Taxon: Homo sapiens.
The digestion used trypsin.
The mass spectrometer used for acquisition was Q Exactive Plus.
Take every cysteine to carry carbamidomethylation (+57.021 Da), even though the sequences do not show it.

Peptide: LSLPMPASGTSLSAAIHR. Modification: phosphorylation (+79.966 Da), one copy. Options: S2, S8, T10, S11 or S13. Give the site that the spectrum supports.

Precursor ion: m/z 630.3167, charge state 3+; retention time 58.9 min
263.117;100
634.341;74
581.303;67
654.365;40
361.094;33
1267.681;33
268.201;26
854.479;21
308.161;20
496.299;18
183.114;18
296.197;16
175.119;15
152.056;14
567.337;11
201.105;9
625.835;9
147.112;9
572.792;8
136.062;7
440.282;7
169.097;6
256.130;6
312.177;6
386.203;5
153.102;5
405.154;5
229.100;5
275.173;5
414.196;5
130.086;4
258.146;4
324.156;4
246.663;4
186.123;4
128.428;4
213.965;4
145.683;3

y13++ at 634.341 and y13+ at 1267.681 will fit S2 but will not fit S8. y13++ at 634.341 and y13+ at 1267.681 can be explained by S2 but not by T10. y13++ at 634.341, y8+ at 854.479 and y13+ at 1267.681: consistent with S2, not with S11. The modification lies on S2, hence LS[Phospho]LPMPASGTSLSAAIHR.

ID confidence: 99%
Interpreted peaks: y13++ at 634.341, y6+ at 654.365, y13+ at 1267.681, y8+ at 854.479, y4+ at 496.299, b2-H3PO4+ at 183.114, b3-H3PO4+ at 296.197, y1+ at 175.119, y5+ at 567.337, internal PM-CO at 201.105, y13-NH3++ at 625.835, internal PA at 169.097, internal PAS at 256.130, y2+ at 312.177, internal PM at 229.100, internal PASGT at 414.196